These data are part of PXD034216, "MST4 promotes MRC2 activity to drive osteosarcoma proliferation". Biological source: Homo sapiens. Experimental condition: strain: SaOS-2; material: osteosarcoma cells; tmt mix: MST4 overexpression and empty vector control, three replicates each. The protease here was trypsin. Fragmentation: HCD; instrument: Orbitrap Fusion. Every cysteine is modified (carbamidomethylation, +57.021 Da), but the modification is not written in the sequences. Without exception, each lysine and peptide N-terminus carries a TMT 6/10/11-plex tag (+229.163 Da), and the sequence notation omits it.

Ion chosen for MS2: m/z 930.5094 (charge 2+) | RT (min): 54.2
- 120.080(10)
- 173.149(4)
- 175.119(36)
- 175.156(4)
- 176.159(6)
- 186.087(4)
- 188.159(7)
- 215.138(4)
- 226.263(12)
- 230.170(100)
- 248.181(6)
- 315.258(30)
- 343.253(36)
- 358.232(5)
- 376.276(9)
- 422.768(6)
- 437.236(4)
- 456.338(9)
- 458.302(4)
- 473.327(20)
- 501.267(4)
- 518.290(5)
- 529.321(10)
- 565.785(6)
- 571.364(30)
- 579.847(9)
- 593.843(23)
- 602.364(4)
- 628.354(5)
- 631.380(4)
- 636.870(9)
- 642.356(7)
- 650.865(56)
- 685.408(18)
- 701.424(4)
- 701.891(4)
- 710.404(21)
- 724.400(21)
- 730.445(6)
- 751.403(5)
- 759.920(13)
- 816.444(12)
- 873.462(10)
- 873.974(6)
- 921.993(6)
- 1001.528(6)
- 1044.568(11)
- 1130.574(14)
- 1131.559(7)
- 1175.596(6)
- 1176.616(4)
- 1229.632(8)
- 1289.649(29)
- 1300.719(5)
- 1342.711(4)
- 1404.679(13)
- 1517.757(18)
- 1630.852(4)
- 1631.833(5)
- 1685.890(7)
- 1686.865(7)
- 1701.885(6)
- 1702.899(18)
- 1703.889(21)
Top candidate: IIDNMGQEVITLER - secure
Molecular formula: C77[13C]4H139N20[15N]O26S
Calculated mass: 1859.0025 Da
Precursor error: +0.9 ppm
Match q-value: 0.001
Source protein: Phospholipid scramblase 1 (PLSCR1, O15162)
Protein positions: 164-177
Peak annotations:
- 120.080(10) (n/a)
- 173.149(4) (n/a)
- 175.119(36) (y1)
- 175.156(4) (n/a)
- 176.159(6) (n/a)
- 186.087(4) (n/a)
- 188.159(7) (n/a)
- 215.138(4) (n/a)
- 226.263(12) (n/a)
- 230.170(100) (whole tag)
- 248.181(6) (n/a)
- 315.258(30) (a1)
- 343.253(36) (b1)
- 358.232(5) (n/a)
- 376.276(9) (n/a)
- 422.768(6) (n/a)
- 437.236(4) (n/a)
- 456.338(9) (b2)
- 458.302(4) (n/a)
- 473.327(20) (n/a)
- 501.267(4) (y4-17)
- 518.290(5) (y4)
- 529.321(10) (n/a)
- 565.785(6) (n/a)
- 571.364(30) (b3)
- 579.847(9) (n/a)
- 593.843(23) (n/a)
- 602.364(4) (n/a)
- 628.354(5) (n/a)
- 631.380(4) (y5)
- 636.870(9) (n/a)
- 642.356(7) (n/a)
- 650.865(56) (n/a)
- 685.408(18) (b4)
- 701.424(4) (n/a)
- 701.891(4) (n/a)
- 710.404(21) (n/a)
- 724.400(21) (n/a)
- 730.445(6) (y6)
- 751.403(5) (n/a)
- 759.920(13) (n/a)
- 816.444(12) (b5)
- 873.462(10) (b6)
- 873.974(6) (n/a)
- 921.993(6) (precursor-17^2+)
- 1001.528(6) (b7)
- 1044.568(11) (y9)
- 1130.574(14) (b8)
- 1131.559(7) (n/a)
- 1175.596(6) (y10)
- 1176.616(4) (n/a)
- 1229.632(8) (b9)
- 1289.649(29) (y11)
- 1300.719(5) (n/a)
- 1342.711(4) (b10)
- 1404.679(13) (y12)
- 1517.757(18) (y13)
- 1630.852(4) (n/a)
- 1631.833(5) (n/a)
- 1685.890(7) (b13)
- 1686.865(7) (n/a)
- 1701.885(6) (n/a)
- 1702.899(18) (n/a)
- 1703.889(21) (n/a)